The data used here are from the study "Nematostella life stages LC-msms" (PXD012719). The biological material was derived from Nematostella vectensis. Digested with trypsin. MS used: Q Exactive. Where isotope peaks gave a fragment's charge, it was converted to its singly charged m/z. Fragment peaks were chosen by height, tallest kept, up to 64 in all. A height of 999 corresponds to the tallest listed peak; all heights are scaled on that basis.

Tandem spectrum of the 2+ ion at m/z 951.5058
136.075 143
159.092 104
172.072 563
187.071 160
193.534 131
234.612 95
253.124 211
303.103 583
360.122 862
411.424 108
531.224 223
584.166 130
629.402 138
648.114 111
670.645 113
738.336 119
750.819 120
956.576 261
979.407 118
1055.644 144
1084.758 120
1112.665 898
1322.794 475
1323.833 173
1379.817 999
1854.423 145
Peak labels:
y5: 629.40
y8 +DIV: 956.58
y9 +V: 1055.64
y10 +G: 1112.67
y12 +PL: 1322.79
y13 +G: 1379.82
b2 +[+42.0106]-ME: 303.10
b3 +G: 360.12
internal EG: 187.07
immonium Y: 136.08
Possible sequences:
1. [+42.0106]-MEGYGPLGVDIVLEVLR: 0.99
Mods: acetylation on the N-terminus | Elemental formula: C86H140N20O26S | Mass error: +0.1 ppm | Matched intensity: 64% | Backbone bonds with an ion: 8 of 16 | Species: Nematostella vectensis | Precursor neutral mass: 1900.997 Da | Stretches of unproven order: M1-E2, P6-L7, D10-V12, L13-R17